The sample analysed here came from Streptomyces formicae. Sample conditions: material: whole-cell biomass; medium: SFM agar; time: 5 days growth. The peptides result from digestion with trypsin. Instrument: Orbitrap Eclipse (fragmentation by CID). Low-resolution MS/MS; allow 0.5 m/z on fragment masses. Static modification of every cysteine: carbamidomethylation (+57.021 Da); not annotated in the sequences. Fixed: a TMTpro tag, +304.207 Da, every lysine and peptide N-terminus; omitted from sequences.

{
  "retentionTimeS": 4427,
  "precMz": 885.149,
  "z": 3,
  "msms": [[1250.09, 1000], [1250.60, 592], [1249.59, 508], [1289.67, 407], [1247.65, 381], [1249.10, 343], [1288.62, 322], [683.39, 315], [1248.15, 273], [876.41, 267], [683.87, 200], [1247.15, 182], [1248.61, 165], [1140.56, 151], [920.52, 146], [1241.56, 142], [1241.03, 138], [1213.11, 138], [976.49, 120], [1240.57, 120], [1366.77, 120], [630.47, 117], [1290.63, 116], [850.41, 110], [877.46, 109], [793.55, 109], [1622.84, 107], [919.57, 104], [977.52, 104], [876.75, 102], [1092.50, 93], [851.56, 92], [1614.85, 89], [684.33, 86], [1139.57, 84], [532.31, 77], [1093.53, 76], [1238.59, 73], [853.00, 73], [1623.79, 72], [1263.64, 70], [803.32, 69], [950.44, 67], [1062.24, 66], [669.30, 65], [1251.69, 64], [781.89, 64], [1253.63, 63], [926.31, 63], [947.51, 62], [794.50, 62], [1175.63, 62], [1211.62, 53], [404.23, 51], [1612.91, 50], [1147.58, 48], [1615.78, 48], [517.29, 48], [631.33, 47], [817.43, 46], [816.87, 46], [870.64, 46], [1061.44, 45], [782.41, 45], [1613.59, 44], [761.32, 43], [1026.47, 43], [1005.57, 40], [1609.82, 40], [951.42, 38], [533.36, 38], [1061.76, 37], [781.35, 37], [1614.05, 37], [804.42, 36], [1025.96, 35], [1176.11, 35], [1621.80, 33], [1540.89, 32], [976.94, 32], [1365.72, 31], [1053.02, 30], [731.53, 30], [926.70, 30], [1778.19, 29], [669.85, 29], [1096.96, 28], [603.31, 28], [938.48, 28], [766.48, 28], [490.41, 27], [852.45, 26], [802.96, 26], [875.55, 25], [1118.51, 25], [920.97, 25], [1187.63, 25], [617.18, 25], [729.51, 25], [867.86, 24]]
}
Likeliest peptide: GGLAGTDGKPVAAFWSSGPNR, high
PTMs: only the fixed ones
Elemental formula: C106[13C]14H187N29[15N]4O34
Monoisotopic mass: 2652.4269 Da
Backbone bonds with an ion: 10 of 20
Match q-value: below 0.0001
Observed mass: 2652.425 Da
Residues whose order the peaks leave open: G1-L3, G5-T6, G8-K9, P10-V11, S16-N20
Labelled peaks: 617.18 -> y6 | 803.32 -> y7 | 950.44 -> y8 | 1092.50 -> y10 | 1288.62 -> y12 | 1025.96 -> y17 2+ | 1061.76 -> y18 2+ | 532.31 -> b3 | 603.31 -> b4 | 761.32 -> b6 | 876.41 -> b7 | 1365.72 -> b9 | 683.39 -> b9 2+ | 1240.57 -> b20 2+ | 1614.85 -> b12-H2O | 804.42 -> y7 13C | 951.42 -> y8 13C | 1093.53 -> y10 13C | 1615.78 -> b12-H2O 13C